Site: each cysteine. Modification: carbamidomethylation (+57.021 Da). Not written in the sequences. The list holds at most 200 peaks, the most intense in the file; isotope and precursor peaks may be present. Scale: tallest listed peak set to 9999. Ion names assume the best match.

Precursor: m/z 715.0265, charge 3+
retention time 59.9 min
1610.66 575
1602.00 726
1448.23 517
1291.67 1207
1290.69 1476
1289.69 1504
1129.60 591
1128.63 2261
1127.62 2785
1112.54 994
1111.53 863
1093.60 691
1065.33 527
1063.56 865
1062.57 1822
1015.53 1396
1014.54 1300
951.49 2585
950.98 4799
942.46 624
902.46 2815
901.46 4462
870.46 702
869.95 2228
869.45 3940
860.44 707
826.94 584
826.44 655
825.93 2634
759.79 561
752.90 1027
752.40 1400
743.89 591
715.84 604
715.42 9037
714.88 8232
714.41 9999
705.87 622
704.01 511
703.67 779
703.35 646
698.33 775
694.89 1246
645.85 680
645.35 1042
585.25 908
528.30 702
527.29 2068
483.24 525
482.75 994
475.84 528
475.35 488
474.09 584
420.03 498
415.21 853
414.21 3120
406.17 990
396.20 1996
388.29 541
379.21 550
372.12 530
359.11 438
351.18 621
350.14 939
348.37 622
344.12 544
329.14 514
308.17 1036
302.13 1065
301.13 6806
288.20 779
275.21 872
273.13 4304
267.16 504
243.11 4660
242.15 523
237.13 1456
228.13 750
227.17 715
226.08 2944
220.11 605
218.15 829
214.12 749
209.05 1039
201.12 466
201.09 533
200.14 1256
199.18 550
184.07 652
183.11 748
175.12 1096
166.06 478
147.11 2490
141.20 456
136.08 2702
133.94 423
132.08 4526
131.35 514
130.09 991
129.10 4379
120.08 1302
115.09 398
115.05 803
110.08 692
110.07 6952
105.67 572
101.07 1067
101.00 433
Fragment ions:
147.11,y1 +K
275.21,y2 +K
388.29,y3 +I
1062.57,y9
1289.69,y11 +NI
645.35,y11^2
694.89,y12^2 +V
752.40,y13^2 +D
825.93,y14^2 +F
869.45,y15^2 +S
950.98,y16^2 +Y
243.11,b2 +NQ
406.17,b3 +Y
129.10,y1-18
130.09,y1-17
743.89,y13-17^2
860.44,y15-18^2
942.46,y16-17^2
226.08,b2-17
350.14,int SFD
101.07,immonium Q
120.08,immonium F
136.08,immonium Y
645.85,y11^2 iso1
752.90,y13^2 iso1
826.44,y14^2 iso1
826.94,y14^2 iso2
869.95,y15^2 iso1
870.46,y15^2 iso2
951.49,y16^2 iso1
1063.56,y9 iso1
1290.69,y11 iso1
Peptide candidates: {"NQYSFDVNIDSNKTEIKK": "99%"}
PTMs: none; Protein match: Large ribosomal subunit protein uL23c (rpl23, A0A2Z6DTB6); Protein's organism: Marchantia polymorpha; Measured neutral mass: 2142.058 Da

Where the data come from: Derived from Marchantia polymorpha. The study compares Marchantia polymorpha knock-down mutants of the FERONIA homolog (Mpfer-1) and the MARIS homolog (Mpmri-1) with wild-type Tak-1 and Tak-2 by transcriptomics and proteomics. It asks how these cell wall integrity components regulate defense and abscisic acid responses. Experimental condition: run type: fraction series; material: thallus with rhizoids; pooled conditions: Tak-1, Tak-2, Mpfer-1, Mpmri-1; extract: strong cation exchange fractionation; fraction: SCX fraction 8. The digest was prepared with trypsin. Acquisition: HCD on Q Exactive Plus.